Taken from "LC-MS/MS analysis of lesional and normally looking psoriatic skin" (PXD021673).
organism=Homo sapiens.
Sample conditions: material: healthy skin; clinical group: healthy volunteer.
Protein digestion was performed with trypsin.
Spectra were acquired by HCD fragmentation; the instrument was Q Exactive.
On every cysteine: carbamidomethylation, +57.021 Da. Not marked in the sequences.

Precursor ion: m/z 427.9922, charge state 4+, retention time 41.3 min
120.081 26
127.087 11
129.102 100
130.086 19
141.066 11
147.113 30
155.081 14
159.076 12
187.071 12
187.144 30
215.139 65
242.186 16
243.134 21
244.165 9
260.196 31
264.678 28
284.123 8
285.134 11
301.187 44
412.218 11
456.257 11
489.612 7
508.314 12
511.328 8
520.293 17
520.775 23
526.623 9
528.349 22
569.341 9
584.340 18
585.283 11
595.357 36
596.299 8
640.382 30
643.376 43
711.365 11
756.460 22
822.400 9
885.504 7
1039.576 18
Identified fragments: 127.087 -> int(GP-CO), 129.102 -> y1-H2O, 130.086 -> y1-NH3, 147.113 -> y1, 155.081 -> int(GP), 159.076 -> int(EG-CO), 187.071 -> int(EG), 215.139 -> a2, 242.186 -> int(LK), 243.134 -> b2, 244.165 -> y2, 264.678 -> y5^2, 284.123 -> int(GPE), 301.187 -> y3, 412.218 -> int(KGPE), 489.612 -> y14^3, 511.328 -> y5-NH3, 520.293 -> y10^2, 528.349 -> y5, 584.340 -> y11^2, 643.376 -> y6, 756.460 -> y7, 885.504 -> y8, 1039.576 -> y10
Shortlist: {"LEGELKGPELDVKGPK": "confident"}
Modified residues: none; Chemical formula: C76H129N19O25; Calculated monoisotopic mass: 1707.9407 Da; Precursor mass error: -0.6 ppm; Bonds covered: 10 of 15; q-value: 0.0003; From protein: Neuroblast differentiation-associated protein AHNAK (AHNAK, Q09666); Protein's organism: Homo sapiens